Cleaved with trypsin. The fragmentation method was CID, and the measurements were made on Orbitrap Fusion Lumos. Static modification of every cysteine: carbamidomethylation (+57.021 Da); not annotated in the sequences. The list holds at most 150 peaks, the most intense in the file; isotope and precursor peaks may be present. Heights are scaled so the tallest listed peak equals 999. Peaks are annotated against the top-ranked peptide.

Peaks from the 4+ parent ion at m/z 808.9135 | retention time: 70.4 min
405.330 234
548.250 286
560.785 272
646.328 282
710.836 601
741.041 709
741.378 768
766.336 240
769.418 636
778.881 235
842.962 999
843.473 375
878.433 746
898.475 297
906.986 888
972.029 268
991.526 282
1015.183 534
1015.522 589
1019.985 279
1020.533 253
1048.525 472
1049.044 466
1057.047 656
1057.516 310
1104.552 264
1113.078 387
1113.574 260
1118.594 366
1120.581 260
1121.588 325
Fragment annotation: nothing assigned
Candidate: unknown
Precursor neutral mass: 3231.625 Da